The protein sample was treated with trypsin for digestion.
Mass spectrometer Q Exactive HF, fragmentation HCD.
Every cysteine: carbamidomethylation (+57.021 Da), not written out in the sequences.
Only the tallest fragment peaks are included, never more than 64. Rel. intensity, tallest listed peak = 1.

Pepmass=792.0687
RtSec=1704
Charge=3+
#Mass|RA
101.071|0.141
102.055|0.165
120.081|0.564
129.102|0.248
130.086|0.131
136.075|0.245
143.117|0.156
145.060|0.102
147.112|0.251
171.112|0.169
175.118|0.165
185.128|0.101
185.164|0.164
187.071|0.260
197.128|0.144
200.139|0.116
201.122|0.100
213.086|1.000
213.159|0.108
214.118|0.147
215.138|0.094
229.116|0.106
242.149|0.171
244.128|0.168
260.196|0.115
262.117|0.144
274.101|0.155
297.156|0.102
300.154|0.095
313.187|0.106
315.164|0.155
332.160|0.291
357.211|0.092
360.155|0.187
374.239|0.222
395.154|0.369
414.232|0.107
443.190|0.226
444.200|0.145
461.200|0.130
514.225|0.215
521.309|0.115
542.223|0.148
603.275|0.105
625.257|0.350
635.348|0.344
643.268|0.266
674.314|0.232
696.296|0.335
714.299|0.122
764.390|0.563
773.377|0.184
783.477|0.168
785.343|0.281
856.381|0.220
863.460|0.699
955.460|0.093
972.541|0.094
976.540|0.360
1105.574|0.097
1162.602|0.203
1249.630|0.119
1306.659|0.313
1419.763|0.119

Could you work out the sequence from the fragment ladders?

Charge 3+ and m/z 792.0687 put the neutral mass of the precursor at 2373.184 Da.

The y ions, taken from the C-terminus, build up from water plus a proton (19.018):
y1 147.112: +128.094 = K
y2 260.196: +113.084 = L/I
y3 374.239: +114.043 = N
y4 521.309: +147.070 = F
y5 635.348: +114.039 = N
y6 764.390: +129.042 = E
y7 863.460: +99.070 = V
y8 976.540: +113.080 = L/I
y9 1105.574: +129.034 = E
y10 1162.602: +57.028 = G
y11 1249.630: +87.028 = S
y12 1306.659: +57.029 = G
What remains between the final y ion and the whole peptide (MH+)? 1067.53 = a gap of unknown composition

Series: b; read from: N-terminus; start: a proton (1.007):
b(n) 395.154: +394.147 = a gap of unknown composition
b(n) 542.223: +147.069 = F
b(n) 643.268: +101.045 = T
b(n) 714.299: +71.031 = A
b(n) 785.343: +71.044 = A
b(n) 856.381: +71.038 = A
b(n) 955.460: +99.079 = V

From b 955.460, y 1306.659 and the neutral mass: 113.08 = L/I

These singly charged ions give only part of the sequence: <gap 394.147>FTAAAVLGSGELVENFNLK. Leu and Ile weigh the same, so both are written L.

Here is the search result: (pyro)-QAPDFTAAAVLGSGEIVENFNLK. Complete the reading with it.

(pyro)-QAPD accounts for the 394.147 gap (calc. 394.149).
Whole peptide: calculated 2373.185 Da, measured 2373.184.

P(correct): 99%
Peak labels: 147.112: y1 +K | 260.196: y2 +L | 374.239: y3 +N | 521.309: y4 +F | 635.348: y5 +N | 764.390: y6 +E | 863.460: y7 +V | 976.540: y8 +I | 1105.574: y9 +E | 1162.602: y10 +G | 1249.630: y11 +S | 1306.659: y12 +G | 395.154: b4 | 542.223: b5 +F | 643.268: b6 +T | 714.299: b7 +A | 785.343: b8 +A | 856.381: b9 +A | 955.460: b10 +V | 129.102: y1-H2O | 130.086: y1-NH3 | 357.211: y3-NH3 | 262.117: b3-H2O | 625.257: b6-H2O | 696.296: b7-H2O | 514.225: a5 | 143.117: AV-CO internal | 145.060: GS internal | 171.112: AV internal | 185.164: VL-CO internal | 187.071: GE internal | 201.122: VE-CO internal | 213.086: PD internal | 213.159: VL internal | 214.118: AAA internal | 229.116: VE internal | 242.149: AAV internal | 244.128: TAA internal | 274.101: SGE internal | 300.154: GEI internal | 313.187: AAAV internal | 315.164: TAAA internal | 360.155: PDF internal | 461.200: PDFT internal | 603.275: PDFTAA internal | 101.071: imm Q | 102.055: imm E | 120.081: imm F